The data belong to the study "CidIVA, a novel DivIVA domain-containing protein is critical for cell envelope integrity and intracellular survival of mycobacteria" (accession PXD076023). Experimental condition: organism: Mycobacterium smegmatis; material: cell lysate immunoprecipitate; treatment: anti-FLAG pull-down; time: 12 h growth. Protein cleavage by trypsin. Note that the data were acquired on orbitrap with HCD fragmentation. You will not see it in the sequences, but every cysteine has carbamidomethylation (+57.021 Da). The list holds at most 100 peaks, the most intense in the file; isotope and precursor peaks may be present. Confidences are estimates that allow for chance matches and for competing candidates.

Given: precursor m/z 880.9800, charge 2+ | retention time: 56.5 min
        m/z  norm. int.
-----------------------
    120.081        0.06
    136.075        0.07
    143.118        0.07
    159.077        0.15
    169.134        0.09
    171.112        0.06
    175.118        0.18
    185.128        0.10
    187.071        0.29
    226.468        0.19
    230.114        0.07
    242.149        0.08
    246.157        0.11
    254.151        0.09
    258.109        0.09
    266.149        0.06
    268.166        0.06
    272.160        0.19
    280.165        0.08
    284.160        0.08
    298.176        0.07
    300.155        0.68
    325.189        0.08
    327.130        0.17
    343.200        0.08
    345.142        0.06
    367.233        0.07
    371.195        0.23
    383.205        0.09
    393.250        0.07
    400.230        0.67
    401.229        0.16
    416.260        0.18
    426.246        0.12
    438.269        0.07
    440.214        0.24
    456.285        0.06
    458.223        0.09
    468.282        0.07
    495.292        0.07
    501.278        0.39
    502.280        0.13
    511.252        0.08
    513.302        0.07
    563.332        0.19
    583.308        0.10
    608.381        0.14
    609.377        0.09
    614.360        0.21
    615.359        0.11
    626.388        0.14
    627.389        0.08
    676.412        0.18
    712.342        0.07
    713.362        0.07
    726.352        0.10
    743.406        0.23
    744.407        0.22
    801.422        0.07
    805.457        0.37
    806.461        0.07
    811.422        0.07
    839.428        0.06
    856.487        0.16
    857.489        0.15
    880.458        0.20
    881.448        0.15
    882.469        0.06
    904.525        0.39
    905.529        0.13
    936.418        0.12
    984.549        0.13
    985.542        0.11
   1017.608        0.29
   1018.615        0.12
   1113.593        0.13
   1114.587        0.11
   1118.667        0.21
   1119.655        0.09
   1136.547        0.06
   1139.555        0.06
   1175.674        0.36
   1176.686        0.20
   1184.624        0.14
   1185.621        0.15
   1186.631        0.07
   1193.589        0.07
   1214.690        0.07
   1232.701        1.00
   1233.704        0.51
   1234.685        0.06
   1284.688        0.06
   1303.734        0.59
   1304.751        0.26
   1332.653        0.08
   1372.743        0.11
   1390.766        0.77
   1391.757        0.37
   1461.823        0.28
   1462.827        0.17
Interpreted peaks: y1 +R 175.118 | y2 +A 246.157 | y4 +GL 416.260 | y5 +F 563.332 | y6 +L 676.412 | y7 +E 805.457 | y8 +V 904.525 | y9 +L 1017.608 | y10 +T 1118.667 | y11 +G 1175.674 | y12 +G 1232.701 | y13 +A 1303.734 | y14 +S 1390.766 | y15 +A 1461.823 | b2 +DA 187.071 | b3 +L 300.155 | b4 +A 371.195 | b5 +S 458.223 | y12-H2O 1214.690 | y14-H2O 1372.743 | b5-H2O 440.214 | b6-H2O 511.252 | b9-H2O 726.352 | b10-H2O 839.428 | a2 159.077 | a3 272.160 | a4 343.200 | int GL-CO 143.118 | int GL 171.112 | int AL 185.128 | int ASA 230.114 | int GLA 242.149 | imm. F 120.081 | y7 13C 806.461 | y8 13C 905.529 | y9 13C 1018.615 | y11 13C 1176.686 | y12 13C 1233.704 | y15 13C 1462.827
Peptide matches:
1) DALASAGGTLVELFGLAR	secure
Formula: C78H129N21O25; Precursor mass error: -0.8 ppm; Explained intensity: 54%; Bond coverage: 15 of 17; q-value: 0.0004; Observed mass: 1759.945 Da